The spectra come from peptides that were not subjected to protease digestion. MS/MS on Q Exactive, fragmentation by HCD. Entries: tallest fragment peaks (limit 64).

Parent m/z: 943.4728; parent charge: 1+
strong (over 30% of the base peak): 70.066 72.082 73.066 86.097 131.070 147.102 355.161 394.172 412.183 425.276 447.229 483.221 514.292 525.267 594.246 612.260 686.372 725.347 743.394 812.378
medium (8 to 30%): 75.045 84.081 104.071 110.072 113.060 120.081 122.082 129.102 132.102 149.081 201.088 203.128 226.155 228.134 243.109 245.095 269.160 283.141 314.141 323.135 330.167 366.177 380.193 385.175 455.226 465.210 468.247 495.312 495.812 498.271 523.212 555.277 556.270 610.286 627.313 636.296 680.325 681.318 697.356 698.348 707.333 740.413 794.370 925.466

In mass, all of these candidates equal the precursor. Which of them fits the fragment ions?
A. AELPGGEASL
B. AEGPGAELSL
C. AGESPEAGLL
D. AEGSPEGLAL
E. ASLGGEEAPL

Selected: B, AEGPGAELSL.

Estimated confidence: 0.99
What each peak is: 70.066 is Imm-P, 86.097 is Imm-L/I, 132.102 is y1, 201.088 is b2, 283.141 is int(GPGA), 330.167 is int(ELS), 355.161 is b4, 394.172 is b5-H2O, 412.183 is b5, 455.226 is a6, 465.210 is b6-H2O, 468.247 is int(PGAEL), 483.221 is b6, 514.292 is y5-H2O, 555.277 is int(PGAELS), 594.246 is b7-H2O, 612.260 is b7, 686.372 is y7, 697.356 is a8, 707.333 is b8-H2O, 725.347 is b8, 743.394 is y8, 794.370 is b9-H2O, 812.378 is b9, 925.466 is p-H2O